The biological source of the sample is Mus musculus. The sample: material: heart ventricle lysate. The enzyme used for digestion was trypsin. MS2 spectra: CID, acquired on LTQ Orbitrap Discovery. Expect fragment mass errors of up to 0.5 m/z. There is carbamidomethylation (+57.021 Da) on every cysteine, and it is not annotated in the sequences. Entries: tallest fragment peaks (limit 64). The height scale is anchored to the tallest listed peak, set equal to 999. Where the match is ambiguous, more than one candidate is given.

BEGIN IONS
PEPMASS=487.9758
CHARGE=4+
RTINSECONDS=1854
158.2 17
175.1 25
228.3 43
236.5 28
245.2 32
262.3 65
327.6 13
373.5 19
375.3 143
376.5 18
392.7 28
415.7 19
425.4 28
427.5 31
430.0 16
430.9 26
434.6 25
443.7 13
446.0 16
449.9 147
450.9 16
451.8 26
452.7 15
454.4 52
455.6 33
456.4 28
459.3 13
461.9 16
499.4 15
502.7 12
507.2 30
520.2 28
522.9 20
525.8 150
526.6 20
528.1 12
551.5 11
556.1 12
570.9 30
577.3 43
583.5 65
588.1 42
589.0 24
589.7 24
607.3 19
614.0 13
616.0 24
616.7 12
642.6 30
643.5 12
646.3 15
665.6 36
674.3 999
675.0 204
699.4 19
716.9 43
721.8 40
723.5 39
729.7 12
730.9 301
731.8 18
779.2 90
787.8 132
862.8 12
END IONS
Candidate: AIMHHEGHM[+15.9949]DDGLNLSR
Match probability: 0.50
Competing matches: AIM[+15.9949]HHEGHMDDGLNLSR (prob. 0.45)
Localization is not certain.
Protein: Ryanodine receptor 2 (Ryr2, E9Q401) | Position in protein: 391-407 | Species: Mus musculus | Precursor neutral mass: 1947.874 Da
Peaks accounted for (best match): 175.1 is y1, 262.3 is y2, 375.3 is y3, 376.5 is y3 13C, 449.9 is b12 3+, 525.8 is b14 3+, 616.0 is y11 2+, 674.3 is b12 2+, 730.9 is b13 2+, 779.2 is b14-H2O 2+ or b14-NH3 2+, 787.8 is b14 2+